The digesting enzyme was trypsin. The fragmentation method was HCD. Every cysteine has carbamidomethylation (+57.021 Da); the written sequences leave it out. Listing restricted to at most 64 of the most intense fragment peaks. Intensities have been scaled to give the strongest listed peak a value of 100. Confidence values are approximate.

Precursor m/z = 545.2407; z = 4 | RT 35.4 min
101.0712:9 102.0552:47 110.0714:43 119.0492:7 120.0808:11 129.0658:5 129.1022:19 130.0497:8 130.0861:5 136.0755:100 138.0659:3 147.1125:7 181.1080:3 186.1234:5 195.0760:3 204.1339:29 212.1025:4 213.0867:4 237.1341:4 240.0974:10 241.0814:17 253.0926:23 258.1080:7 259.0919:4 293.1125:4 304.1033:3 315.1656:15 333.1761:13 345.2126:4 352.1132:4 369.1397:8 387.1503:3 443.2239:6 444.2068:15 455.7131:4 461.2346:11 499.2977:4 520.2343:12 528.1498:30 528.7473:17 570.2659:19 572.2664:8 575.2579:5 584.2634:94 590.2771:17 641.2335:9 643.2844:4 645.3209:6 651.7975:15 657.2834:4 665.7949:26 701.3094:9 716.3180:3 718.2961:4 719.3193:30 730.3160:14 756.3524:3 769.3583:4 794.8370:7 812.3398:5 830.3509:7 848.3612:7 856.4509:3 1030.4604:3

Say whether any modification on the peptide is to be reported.
No modifications to list.

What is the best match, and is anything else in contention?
{"HDCDLLREQYEEEQEGK": "99%"}

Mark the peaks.
Y immonium 136.0755; b9²⁺ 584.2634; E immonium 102.0552; H immonium 110.0714; y6 719.3193; b4 528.1498; y2 204.1339; b10²⁺ 665.7949; b2 253.0926; y1-H2O 129.1022; y5 590.2771; internal-EE-H2O 241.0814; y3-H2O 315.1656; b11²⁺ 730.3160; y3 333.1761; b8²⁺ 520.2343; y4 461.2346; internal-EQ-H2O 240.0974; b5 641.2335; Q immonium 101.0712; y6-H2O 701.3094; y5-H2O 572.2664; internal-EEQ-H2O 369.1397; y1 147.1125; y7-H2O 830.3509; internal-EQ 258.1080; y7 848.3612; b12²⁺ 794.8370; y4-H2O 443.2239; b9-H2O²⁺ 575.2579; y2-H2O 186.1234; y1-NH3 130.0861; b10-NH3²⁺ 657.2834; b7²⁺ 455.7131; internal-EE 259.0919; y12²⁺ 769.3583; internal-YE 293.1125; internal-EEQ 387.1503

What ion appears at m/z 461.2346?
m/z 461.2346 is identified as y4, representing the last 4 residues (QEGK), charge 1+.

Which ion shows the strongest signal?
That's Y immonium at m/z 136.0755, in other words the immonium ion of tyrosine.

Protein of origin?
Myosin-3 (MYH3, P11055), residues 1339 to 1355 (shared; other genes: 1).